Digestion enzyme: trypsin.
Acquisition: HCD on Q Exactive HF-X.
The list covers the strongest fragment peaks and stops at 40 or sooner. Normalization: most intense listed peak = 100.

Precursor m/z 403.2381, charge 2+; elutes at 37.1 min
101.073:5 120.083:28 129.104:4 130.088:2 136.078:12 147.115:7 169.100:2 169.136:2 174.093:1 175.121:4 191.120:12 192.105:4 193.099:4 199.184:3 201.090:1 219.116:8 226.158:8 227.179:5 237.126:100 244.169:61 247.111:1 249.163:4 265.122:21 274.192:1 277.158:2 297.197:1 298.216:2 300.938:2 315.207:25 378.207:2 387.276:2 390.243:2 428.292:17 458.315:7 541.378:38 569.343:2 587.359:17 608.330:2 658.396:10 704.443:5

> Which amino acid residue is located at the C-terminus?
R, arginine.

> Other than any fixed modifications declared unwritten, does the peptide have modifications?
No reportable modification.

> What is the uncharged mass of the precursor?
The calculation (m/z − 1.00728) × 2 returns 804.462 Da.

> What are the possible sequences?
FAEAIVR
Estimated confidence: firm, 99%
Not ruled out: none close

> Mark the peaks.
y1 at 175.121; y2 at 274.192; y3 at 387.276; y4 at 458.315; y5 at 587.359; y6 at 658.396; b2 at 219.116; y5-H2O at 569.343; a2 at 191.120; imm F at 120.083
Probably co-isolated: TYIIAPK (2+, m/z 403.25): y1 at 147.115; y2 at 244.169; b2 at 265.122; y3 at 315.207; b3 at 378.207; y4 at 428.292; y5 at 541.378; y6 at 704.443